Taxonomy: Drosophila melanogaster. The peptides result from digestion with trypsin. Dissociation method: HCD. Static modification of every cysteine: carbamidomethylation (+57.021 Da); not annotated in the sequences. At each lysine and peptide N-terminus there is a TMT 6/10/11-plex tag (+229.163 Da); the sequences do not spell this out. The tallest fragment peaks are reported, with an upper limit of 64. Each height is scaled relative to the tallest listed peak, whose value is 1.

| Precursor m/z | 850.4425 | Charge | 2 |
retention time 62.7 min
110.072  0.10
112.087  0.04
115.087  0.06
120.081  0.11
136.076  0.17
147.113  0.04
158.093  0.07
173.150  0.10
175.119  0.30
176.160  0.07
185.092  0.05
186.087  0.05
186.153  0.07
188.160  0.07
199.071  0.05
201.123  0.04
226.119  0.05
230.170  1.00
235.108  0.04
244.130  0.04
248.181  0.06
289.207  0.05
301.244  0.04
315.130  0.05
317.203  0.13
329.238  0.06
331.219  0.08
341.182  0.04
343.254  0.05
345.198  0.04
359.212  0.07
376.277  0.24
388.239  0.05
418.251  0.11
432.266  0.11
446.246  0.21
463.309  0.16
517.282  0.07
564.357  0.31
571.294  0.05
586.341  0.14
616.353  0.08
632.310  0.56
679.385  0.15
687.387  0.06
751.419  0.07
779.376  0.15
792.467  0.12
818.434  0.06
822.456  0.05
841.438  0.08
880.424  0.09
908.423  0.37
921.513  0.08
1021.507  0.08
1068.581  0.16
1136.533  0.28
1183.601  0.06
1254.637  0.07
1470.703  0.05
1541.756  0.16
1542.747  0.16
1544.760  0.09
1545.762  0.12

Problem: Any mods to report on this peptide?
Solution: No.

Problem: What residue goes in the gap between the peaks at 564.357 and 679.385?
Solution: Subtraction gives 115.028, which matches the residue mass of aspartate (D) (115.027).

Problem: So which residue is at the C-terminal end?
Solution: Residue: lysine (K).

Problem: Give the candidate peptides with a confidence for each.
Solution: SEADFEIDTSK
Match confidence: 99%

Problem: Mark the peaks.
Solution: 120.081 imm(F), 230.170 whole tag, 289.207 a_1, 317.203 b_1, 376.277 y_1, 418.251 a_2, 446.246 b_2, 463.309 y_2, 517.282 b_3, 564.357 y_3, 632.310 b_4, 679.385 y_4, 779.376 b_5, 792.467 y_5, 841.438 precursor-H2O^2+, 880.424 a_6, 908.423 b_6, 921.513 y_6, 1021.507 b_7, 1068.581 y_7, 1136.533 b_8, 1183.601 y_8, 1254.637 y_9

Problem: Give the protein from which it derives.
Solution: Lysine--tRNA ligase (Aats-lys-RC, G7H7Z0), residues 181 to 191 (shared; other genes: 1).

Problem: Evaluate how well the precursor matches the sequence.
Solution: Theory gives m/z 850.4432; the error is then -0.8 ppm.